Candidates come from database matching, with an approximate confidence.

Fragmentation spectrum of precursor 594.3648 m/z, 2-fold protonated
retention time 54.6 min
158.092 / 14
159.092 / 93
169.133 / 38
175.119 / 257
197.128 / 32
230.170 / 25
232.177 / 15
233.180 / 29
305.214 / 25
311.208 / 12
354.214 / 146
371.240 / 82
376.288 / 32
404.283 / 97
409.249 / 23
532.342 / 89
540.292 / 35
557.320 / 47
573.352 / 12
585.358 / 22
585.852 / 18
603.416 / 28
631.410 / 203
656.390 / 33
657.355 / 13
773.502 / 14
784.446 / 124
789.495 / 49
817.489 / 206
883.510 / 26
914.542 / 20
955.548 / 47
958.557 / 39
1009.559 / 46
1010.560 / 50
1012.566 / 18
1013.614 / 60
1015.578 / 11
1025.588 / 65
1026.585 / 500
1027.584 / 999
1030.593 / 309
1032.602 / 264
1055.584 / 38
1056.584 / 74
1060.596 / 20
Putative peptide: [+304.2071]-VQVWPVR 99%
Elemental formula: C50[13C]7H91N13[15N]2O12; Calculated mass: 1186.7147 Da; Precursor mass error: +0.3 ppm; Explained intensity: 38%; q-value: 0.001; Protein match: V-type proton ATPase catalytic subunit A (Atp6v1a, P50516); Position in protein: 206-212; Organism: Mus musculus; Residues the ladder does not order: none
Fragment annotation:
158.092 / 14 (y(1)-NH3)
159.092 / 93 (W immonium)
169.133 / 38 (unassigned)
175.119 / 257 (y(1))
197.128 / 32 (unassigned)
230.170 / 25 (unassigned)
232.177 / 15 (unassigned)
233.180 / 29 (unassigned)
305.214 / 25 (tag ion)
311.208 / 12 (unassigned)
354.214 / 146 (y(3)-NH3)
371.240 / 82 (y(3))
376.288 / 32 (a(1))
404.283 / 97 (b(1))
409.249 / 23 (unassigned)
532.342 / 89 (b(2))
540.292 / 35 (y(4)-NH3)
557.320 / 47 (y(4))
573.352 / 12 (unassigned)
585.358 / 22 (prec-H2O++)
585.852 / 18 (prec-NH3++)
603.416 / 28 (a(3))
631.410 / 203 (b(3))
656.390 / 33 (y(5))
657.355 / 13 (unassigned)
773.502 / 14 (unassigned)
784.446 / 124 (y(6))
789.495 / 49 (a(4))
817.489 / 206 (b(4))
883.510 / 26 (unassigned)
914.542 / 20 (b(5))
955.548 / 47 (unassigned)
958.557 / 39 (unassigned)
1009.559 / 46 (unassigned)
1010.560 / 50 (unassigned)
1012.566 / 18 (unassigned)
1013.614 / 60 (b(6))
1015.578 / 11 (unassigned)
1025.588 / 65 (unassigned)
1026.585 / 500 (unassigned)
1027.584 / 999 (unassigned)
1030.593 / 309 (unassigned)
1032.602 / 264 (unassigned)
1055.584 / 38 (unassigned)
1056.584 / 74 (unassigned)
1060.596 / 20 (unassigned)

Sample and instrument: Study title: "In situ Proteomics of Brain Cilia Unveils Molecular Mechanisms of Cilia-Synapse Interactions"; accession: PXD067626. The sample was prepared from Mus musculus. Experimental condition: extract: streptavidin-enriched biotinylated proteins; fraction: fraction 11. The peptides come from proteins digested with trypsin. Precursor fragmentation: HCD.